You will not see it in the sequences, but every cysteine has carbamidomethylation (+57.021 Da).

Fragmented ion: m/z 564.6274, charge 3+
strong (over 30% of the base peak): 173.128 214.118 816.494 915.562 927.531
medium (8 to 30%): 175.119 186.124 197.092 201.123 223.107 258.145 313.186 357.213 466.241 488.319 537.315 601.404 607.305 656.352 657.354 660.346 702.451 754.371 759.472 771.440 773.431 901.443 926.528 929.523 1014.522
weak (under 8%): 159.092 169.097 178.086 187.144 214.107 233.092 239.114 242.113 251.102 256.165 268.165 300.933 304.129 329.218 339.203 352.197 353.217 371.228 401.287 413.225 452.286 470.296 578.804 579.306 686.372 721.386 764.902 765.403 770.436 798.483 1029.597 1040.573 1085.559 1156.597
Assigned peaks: 175.119 y1, 223.107 a2, 233.092 b2-H2O, 251.102 b2, 304.129 b3-H2O, 413.225 y3, 578.804 y10^2, 579.306 y10^2 isotope, 607.305 b6, 721.386 y13^2, 754.371 y6, 764.902 y14^2, 765.403 y14^2 isotope, 901.443 y7, 1014.522 y8, 1085.559 b10, 1156.597 y10
Putative peptide: YSATIAALFFGHTHR
Estimated confidence: 0.99
Modified residues: none; Elemental formula: C79H114N22O20; Calculated monoisotopic mass: 1690.8580 Da; Intensity explained: 15%; Bonds covered: 10 of 14; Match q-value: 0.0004; Neutral mass: 1690.860 Da; Residues whose order the peaks leave open: A3-I5, G11-H12, T13-H14
Apparently also in the isolation window: TVGVLPPTWR (2+, m/z 563.32): 201.123 b2, 258.145 b3, 357.213 b4, 470.296 b5, 656.352 y5

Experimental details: Conditions of this sample: organism: Botrytis cinerea; strain: B05.10; material: mycelium; genotype: wild type; medium: YEPD; extract: anti-lactyllysine enriched tryptic peptides. The peptides result from digestion with trypsin. Peptides were fragmented with HCD and the spectra were recorded on Q Exactive HF.